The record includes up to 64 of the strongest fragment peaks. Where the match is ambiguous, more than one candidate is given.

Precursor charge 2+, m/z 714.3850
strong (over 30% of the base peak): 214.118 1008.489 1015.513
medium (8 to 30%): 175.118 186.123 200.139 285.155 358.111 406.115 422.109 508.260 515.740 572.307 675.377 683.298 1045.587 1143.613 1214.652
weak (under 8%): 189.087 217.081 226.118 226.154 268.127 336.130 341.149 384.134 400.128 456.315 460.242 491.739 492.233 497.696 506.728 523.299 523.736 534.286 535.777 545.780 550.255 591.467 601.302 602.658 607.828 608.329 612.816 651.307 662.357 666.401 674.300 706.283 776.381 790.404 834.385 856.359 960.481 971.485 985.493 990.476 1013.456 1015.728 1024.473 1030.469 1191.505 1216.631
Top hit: NVAKPQDLQTTGR
Confidence in the match: almost certain, 99%
Also possible: none
Modifications: none
Chemical formula: C59H102N20O21
Calculated monoisotopic mass: 1426.7528 Da
Precursor neutral mass: 1426.755 Da
Order not shown by the fragments: N1-V2, P5-Q6, L8-G12
Marked peaks:
175.118: y1
675.377: y6
790.404: y7
1015.513: y9
508.260: y9^2+
1143.613: y10
572.307: y10^2+
1214.652: y11
607.828: y11^2+
214.118: b2
285.155: b3
268.127: b3-NH3
186.123: a2
200.139: int AK
226.118: int PQ
226.154: int KP

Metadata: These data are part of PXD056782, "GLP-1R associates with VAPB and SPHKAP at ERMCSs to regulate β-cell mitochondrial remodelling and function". Species sampled: Rattus norvegicus. Anti-FLAG bead pull-down of SNAP/FLAG-hGLP-1R from INS-1 832/3 lysates; on-bead trypsin digestion in 1 M urea, C18 desalting; nano-LC on 75 cm C18 column, 90 min gradient; Q Exactive positive-mode DDA top-12 HCD. Conditions of this sample: material: beta cell line (insulinoma cells); extract: anti-FLAG co-immunoprecipitate, on-bead tryptic digest. Proteolytic enzyme: trypsin. Acquired on Q Exactive with HCD.